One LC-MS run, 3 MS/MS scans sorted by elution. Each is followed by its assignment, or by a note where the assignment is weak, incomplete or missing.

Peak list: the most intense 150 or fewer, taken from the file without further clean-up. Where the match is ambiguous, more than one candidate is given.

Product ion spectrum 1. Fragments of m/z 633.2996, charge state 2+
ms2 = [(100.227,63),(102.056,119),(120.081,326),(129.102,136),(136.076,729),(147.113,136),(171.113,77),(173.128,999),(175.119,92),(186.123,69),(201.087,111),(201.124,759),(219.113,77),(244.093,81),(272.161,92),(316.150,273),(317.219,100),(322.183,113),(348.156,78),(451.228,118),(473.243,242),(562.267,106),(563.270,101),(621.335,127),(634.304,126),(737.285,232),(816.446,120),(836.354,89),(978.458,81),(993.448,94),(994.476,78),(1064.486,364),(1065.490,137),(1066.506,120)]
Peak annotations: 102.056 = imm. E; 173.128 = a2; 175.119 = y1; 201.087 = int. EA; 201.124 = b2; 316.150 = b3; 737.285 = y6; 836.354 = y7
Peptide call: SIDLVDEAC(cam)SR selected as M+1
Confidence in the match: 99%
Calculated mass: 1263.5765 Da
Bond coverage: 5 of 10
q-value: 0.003
Order taken from the database: S1-I2, D6-S10

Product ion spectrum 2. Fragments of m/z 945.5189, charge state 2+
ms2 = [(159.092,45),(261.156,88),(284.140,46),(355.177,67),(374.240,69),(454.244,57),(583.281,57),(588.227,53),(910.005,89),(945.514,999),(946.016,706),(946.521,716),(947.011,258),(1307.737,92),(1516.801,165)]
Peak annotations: 159.092 = imm. W; 261.156 = y2; 284.140 = int. PW; 355.177 = b3; 374.240 = y3; 454.244 = b4; 583.281 = b5; 910.005 = y16²⁺; 945.514 = parent²⁺; 946.016 = parent²⁺ isotope; 946.521 = parent²⁺ 2nd isotope; 1307.737 = y12; 1516.801 = b14
Peptide call: APWVEPLRGPNGLD(me)INK
Confidence in the match: 25%
Runners-up: APWVEPLR(me)GPNGLDINK (confidence 10%)

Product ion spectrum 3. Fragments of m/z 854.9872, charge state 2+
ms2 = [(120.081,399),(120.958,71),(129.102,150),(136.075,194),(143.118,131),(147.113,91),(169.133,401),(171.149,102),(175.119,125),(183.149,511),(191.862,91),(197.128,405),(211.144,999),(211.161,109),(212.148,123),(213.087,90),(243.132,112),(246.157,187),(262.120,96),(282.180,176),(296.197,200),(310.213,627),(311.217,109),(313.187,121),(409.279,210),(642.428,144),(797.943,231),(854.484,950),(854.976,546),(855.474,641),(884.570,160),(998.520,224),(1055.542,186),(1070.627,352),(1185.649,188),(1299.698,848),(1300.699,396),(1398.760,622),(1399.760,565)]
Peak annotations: 169.133 = int. PV-CO; 175.119 = y1; 183.149 = a2; 197.128 = int. PV; 211.144 = b2; 212.148 = b2 isotope; 243.132 = int. EL; 246.157 = y2; 296.197 = int. PVV; 310.213 = b3; 311.217 = b3 isotope; 313.187 = int. VVN; 409.279 = b4; 642.428 = y6; 797.943 = y15²⁺; 854.484 = parent²⁺; 884.570 = y8; 1070.627 = y10; 1185.649 = y11; 1299.698 = y12; 1300.699 = y12 isotope; 1398.760 = y13; 1399.760 = y13 isotope
Peptide call: LPVVNDADELVALIAR selected as M+1
Confidence in the match: 99%
Calculated mass: 1706.9567 Da
Bond coverage: 10 of 15
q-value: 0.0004
From protein: Inosine-5'-monophosphate dehydrogenase (THAPSDRAFT_268688, B8BZC2)
Residues: 221-236
Order taken from the database: A7-D8, E9-L10, V11-I14

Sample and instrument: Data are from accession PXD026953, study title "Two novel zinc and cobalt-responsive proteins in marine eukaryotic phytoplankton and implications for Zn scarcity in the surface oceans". Log-phase biomass pooled from duplicate cultures; SDS/HEPES lysis, DTT/iodoacetamide, magnetic bead (SP3-like) cleanup, overnight trypsin digestion; reverse-phase LC-MS/MS on a Q Exactive, technical triplicate injections, spectral counting. Sample details: organism: Thalassiosira pseudonana; strain: CCMP1335; material: whole cells; treatment: zinc added (no cobalt); time: log phase; medium: EDTA-buffered trace metal seawater medium. The protein sample was treated with trypsin for digestion. The instrument in this experiment was Q Exactive.